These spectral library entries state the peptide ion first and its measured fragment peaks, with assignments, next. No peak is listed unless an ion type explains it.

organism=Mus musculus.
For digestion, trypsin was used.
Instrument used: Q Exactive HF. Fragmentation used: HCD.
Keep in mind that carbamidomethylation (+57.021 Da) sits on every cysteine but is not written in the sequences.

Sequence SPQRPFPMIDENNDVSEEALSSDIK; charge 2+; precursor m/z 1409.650
129.10 29 y(1)-H2O
130.09 14 y(1)-NH3
147.11 40 y(1)
260.20 96 y(2)
375.22 18 y(3)
403.18 16 internal-LSSD
462.25 41 y(4)
469.24 89 b(4)
549.29 100 y(5)
662.37 44 y(6)
713.37 41 b(6)
733.41 50 y(7)
862.45 24 y(8)
941.47 16 b(8)
991.49 15 y(9)
1054.54 25 b(9)
1078.52 32 y(10)
1078.97 19 b(19)²⁺
1169.57 63 b(10)
1177.59 34 y(11)
1280.06 24 b(23)²⁺
1298.61 17 b(11)
1394.65 13 b(12)-H2O
1400.67 46 precursor-H2O²⁺
1401.15 53 precursor-NH3²⁺
1526.68 14 b(13)
1641.73 59 b(14)
1649.75 23 y(15)
1740.81 29 b(15)
1956.84 16 b(17)
2085.91 18 b(18)
2156.93 15 b(19)
2332.08 16 y(21)-H2O
Probability: 99%

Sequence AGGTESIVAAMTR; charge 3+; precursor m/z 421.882
129.07 8 b(2)
143.08 4 internal-AA
143.12 30 internal-VA-CO
158.09 15 a(3)
171.11 14 internal-VA
175.12 68 y(1)
259.14 22 y(2)-NH3
269.12 7 b(4)-H2O
276.17 15 y(2)
390.18 8 y(3)-NH3
398.17 4 b(5)-H2O
407.20 32 y(3)
478.24 46 y(4)
485.20 11 b(6)-H2O
549.28 100 y(5)
631.32 4 y(6)-NH3
648.35 40 y(6)
Probability: 99%